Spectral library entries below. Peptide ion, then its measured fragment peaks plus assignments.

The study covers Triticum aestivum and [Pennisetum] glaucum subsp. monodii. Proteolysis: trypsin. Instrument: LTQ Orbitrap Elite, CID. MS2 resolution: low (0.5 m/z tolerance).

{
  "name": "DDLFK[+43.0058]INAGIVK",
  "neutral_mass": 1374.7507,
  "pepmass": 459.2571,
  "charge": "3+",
  "peakList": [[184.9, 0.080], [210.2, 0.074], [231.0, 0.089, "b2"], [245.1, 0.081], [246.2, 0.101, "y2"], [294.1, 0.065], [331.8, 0.106, "b5++"], [336.3, 0.068], [337.3, 0.113], [338.4, 0.106], [344.1, 0.173, "b3"], [349.5, 0.105], [355.1, 0.114], [357.8, 0.095, "y7++"], [366.4, 0.074], [415.2, 0.094], [416.3, 0.315, "y4"], [422.3, 0.359], [423.3, 0.251], [424.3, 0.084], [427.5, 0.074], [431.2, 0.072], [433.2, 0.108], [481.2, 0.067, "b8++"], [487.3, 0.290, "y5"], [491.2, 0.091, "b4"], [495.9, 0.163], [508.3, 0.160], [509.2, 0.080], [517.0, 0.977, "y9++"], [552.0, 0.075], [572.9, 0.105], [573.7, 1.000, "y10++"], [584.4, 0.088, "y6-NH3"], [601.4, 0.478, "y6"], [602.5, 0.115, "y6 M+1"], [645.3, 0.146, "b5-NH3"], [662.4, 0.161, "b5"], [663.3, 0.089, "b5 M+1"], [714.5, 0.160, "y7"]]
}
Estimated probability: 90%

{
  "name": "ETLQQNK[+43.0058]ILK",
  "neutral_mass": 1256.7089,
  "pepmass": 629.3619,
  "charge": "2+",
  "peakList": [[242.2, 0.130, "y2-H2O"], [260.2, 0.131, "y2"], [373.3, 0.144, "y3"], [427.4, 0.091], [436.3, 0.096], [440.6, 0.083], [449.1, 0.258], [454.2, 0.118, "b4-H2O"], [457.8, 0.207, "y7++"], [496.8, 0.088], [506.0, 0.148], [514.5, 0.290, "y8++"], [544.3, 0.218, "y4"], [555.7, 0.089], [582.4, 0.166, "b5-H2O"], [585.3, 0.159], [586.4, 0.255], [589.8, 0.212], [590.7, 0.096], [594.6, 0.228], [599.1, 1.000], [600.4, 0.089], [603.1, 0.125], [641.5, 0.111, "y5-NH3"], [658.4, 0.333, "y5"], [659.4, 0.098, "y5 M+1"], [696.3, 0.096, "b6-H2O"], [717.7, 0.127], [769.5, 0.236, "y6-NH3"], [786.6, 0.696, "y6"], [787.6, 0.178, "y6 M+1"], [832.5, 0.110], [850.4, 0.096], [867.4, 0.089, "b7-H2O"], [897.5, 0.099, "y7-NH3"], [914.6, 0.176, "y7"], [963.4, 0.090], [980.4, 0.148, "b8-H2O"], [1076.6, 0.102], [1093.6, 0.095, "b9-H2O"]]
}
Estimated probability: 90%